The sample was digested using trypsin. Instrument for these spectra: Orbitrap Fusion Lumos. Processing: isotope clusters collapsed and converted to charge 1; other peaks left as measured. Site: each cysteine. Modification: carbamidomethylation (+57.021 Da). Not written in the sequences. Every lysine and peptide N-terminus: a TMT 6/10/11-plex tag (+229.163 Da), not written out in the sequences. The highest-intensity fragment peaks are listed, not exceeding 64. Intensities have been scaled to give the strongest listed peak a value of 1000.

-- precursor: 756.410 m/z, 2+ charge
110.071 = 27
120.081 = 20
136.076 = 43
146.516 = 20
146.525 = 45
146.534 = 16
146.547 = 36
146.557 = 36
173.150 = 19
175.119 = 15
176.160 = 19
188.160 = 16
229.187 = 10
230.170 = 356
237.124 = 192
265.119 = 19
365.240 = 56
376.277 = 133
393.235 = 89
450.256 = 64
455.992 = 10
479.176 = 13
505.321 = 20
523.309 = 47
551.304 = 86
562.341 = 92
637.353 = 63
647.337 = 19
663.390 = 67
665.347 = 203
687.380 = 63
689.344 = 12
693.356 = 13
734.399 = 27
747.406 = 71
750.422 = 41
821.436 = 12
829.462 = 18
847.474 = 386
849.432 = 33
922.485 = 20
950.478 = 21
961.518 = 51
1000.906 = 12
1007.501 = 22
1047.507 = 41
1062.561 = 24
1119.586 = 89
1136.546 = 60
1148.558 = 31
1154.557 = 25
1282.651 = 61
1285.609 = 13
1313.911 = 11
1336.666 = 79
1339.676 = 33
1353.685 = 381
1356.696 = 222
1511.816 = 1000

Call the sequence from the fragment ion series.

Precursor m/z = 756.410, charge = 2+, neutral mass = 1510.805 Da.

Start at 19.018 (water plus a proton) and follow the y series from the C-terminus:
y1 376.277: +357.259 = K(+229.16)
y2 505.321: +129.044 = E
y3 562.341: +57.020 = G
y4 663.390: +101.049 = T
y5 750.422: +87.032 = S
y6 847.474: +97.052 = P
y7 961.518: +114.044 = N
y8 1062.561: +101.043 = T
y9 1119.586: +57.025 = G
Whole peptide (MH+) minus the last y ion: 392.23 = Y with the terminal +229.16

b ladder, starting at 1.007 for a proton, read from the N-terminus:
b1 393.235: +392.228 = Y with the terminal +229.16
b2 450.256: +57.021 = G
b3 551.304: +101.048 = T
b4 665.347: +114.043 = N
b6 849.432: +184.085 = a gap (could be P + S, in either order)
b7 950.478: +101.046 = T
b8 1007.501: +57.023 = G
b9 1136.546: +129.045 = E
MH+ - H2O - last b ion: 357.26 = K(+229.16)

The spectrum matches YGTNPSTGEK, whose calculated mass is 1510.803 Da.

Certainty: high, 99%
Assignments: 1511.816 [precursor], 847.474 [y6], 230.170 [whole tag], 665.347 [b4], 376.277 [y1], 562.341 [y3], 1119.586 [y9], 393.235 [b1], 551.304 [b3], 747.406 [precursor-H2O^2], 663.390 [y4], 450.256 [b2], 637.353 [a4], 1136.546 [b9], 365.240 [a1], 961.518 [y7], 523.309 [a3], 136.076 [imm Y], 750.422 [y5], 849.432 [b6], 1062.561 [y8], 1007.501 [b8], 950.478 [b7], 505.321 [y2], 922.485 [a7], 647.337 [b4-H2O], 829.462 [y6-H2O], 821.436 [a6]